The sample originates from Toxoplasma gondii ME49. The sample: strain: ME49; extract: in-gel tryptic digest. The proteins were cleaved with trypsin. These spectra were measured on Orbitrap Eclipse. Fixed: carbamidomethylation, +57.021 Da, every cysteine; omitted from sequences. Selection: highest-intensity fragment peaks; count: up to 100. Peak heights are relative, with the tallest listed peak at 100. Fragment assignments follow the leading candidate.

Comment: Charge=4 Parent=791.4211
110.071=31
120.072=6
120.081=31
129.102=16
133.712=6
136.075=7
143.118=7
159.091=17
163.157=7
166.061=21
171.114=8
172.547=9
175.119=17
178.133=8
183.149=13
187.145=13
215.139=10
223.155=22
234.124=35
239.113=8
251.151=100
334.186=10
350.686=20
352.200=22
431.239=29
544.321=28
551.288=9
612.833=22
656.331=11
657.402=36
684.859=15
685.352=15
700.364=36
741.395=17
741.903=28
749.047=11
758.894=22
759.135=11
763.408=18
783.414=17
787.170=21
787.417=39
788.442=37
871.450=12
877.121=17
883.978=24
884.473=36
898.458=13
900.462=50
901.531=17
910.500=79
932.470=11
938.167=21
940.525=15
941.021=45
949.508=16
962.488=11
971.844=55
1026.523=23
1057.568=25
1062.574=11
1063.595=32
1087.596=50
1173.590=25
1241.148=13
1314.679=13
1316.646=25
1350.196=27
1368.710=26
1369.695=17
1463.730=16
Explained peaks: 175.119 [y_1] | 431.239 [y_4] | 544.321 [y_5] | 657.402 [y_6] | 788.442 [y_7] | 901.531 [y_8] | 1087.596 [y_10] | 612.833 [y_11^2] | 1368.710 [y_13] | 684.859 [y_13^2] | 741.395 [y_14^2] | 883.978 [y_16^2] | 940.525 [y_17^2] | 251.151 [b_2] | 352.200 [b_3] | 334.186 [b_3-18] | 223.155 [a_2] | 787.170 [prec-17^4] | 110.071 [imm(H)] | 120.081 [imm(F)] | 159.091 [imm(W)] | 741.903 [y_14^2 13C] | 787.417 [prec-17^4 13C] | 884.473 [y_16^2 13C]
Plausible peptides:
#1 LHTLAFDENNKLWVLGSHGELMLLAANR: near certain, 99%
Modifications: none
Precursor error: +3.4 ppm
Explained intensity: 43%
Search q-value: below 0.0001